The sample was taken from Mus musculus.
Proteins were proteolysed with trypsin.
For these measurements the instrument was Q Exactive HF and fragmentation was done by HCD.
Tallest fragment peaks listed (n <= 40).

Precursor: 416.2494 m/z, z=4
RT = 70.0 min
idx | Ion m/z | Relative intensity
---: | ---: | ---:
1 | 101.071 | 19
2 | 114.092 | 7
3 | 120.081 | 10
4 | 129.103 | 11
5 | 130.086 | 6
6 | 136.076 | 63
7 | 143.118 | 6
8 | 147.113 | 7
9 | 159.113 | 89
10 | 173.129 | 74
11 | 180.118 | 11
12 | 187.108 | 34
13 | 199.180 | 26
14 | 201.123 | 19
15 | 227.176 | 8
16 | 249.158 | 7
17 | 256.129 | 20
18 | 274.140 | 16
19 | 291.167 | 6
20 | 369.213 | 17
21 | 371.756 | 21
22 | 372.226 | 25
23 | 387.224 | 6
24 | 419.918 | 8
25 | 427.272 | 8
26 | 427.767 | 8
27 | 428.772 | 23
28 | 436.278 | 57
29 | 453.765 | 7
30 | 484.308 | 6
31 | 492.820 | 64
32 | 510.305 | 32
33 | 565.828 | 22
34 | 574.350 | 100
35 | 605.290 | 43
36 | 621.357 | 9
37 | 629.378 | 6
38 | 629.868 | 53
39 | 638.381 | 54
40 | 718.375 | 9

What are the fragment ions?
immonium Q = 101.07, y1-H2O = 129.10, y1-NH3 = 130.09, immonium Y = 136.08, y1 = 147.11, a2 = 159.11, internal SI-CO = 173.13, b2 = 187.11, internal SI = 201.12, b3-H2O = 256.13, b3 = 274.14, b4-H2O = 369.21, y6 2+ = 371.76, b4 = 387.22, y7-H2O 2+ = 427.27, y7-NH3 2+ = 427.77, y7 2+ = 436.28, y8-NH3 2+ = 484.31, y8 2+ = 492.82, y9 2+ = 574.35, y10-H2O 2+ = 629.38, y10-NH3 2+ = 629.87, y10 2+ = 638.38

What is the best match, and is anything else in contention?
SVSIQYLEAVRRLK
Estimated confidence: 0.99
Also possible: none

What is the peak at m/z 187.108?
That peak, m/z 187.108, is b2: the first 2 residues (SV), charge 1+.